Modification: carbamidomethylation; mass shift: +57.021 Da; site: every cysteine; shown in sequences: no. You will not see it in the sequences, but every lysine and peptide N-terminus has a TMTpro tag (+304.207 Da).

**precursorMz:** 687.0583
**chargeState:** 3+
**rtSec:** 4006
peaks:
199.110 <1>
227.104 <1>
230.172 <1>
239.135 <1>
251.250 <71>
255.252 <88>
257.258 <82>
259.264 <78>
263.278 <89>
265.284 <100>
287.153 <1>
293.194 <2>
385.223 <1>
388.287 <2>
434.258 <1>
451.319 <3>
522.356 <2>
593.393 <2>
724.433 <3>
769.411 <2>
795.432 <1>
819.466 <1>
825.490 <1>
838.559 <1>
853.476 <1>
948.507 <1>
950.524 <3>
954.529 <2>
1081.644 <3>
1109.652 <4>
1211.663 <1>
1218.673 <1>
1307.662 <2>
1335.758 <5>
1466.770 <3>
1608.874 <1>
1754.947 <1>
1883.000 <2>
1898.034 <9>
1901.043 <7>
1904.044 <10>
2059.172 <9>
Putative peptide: EKNEPEMAAK
Match confidence: 0.90
PTMs: only the fixed ones | Formula: C71[13C]21H154N16[15N]6O27S | Mass error: -3.4 ppm | Share of listed intensity explained: 6% | Backbone bonds with an ion: 7 of 9 | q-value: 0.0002 | Neutral mass: 2058.153 Da
Peak labels: parent (2059.17); b4 (1109.65); y1 (451.32); a4 (1081.64); b7 (1466.77); y6 (950.52); y4 (724.43); y3 (593.39); y2 (522.36); b8(2+) (769.41); y5 (853.48); b9 (1608.87); b1 (434.26); a2 (838.56)

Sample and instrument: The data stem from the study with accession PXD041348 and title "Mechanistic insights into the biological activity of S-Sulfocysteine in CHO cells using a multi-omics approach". Sampled organism(s): Cricetulus griseus. The protein sample was treated with trypsin for digestion. Mass spectrometer used: timsTOF Pro.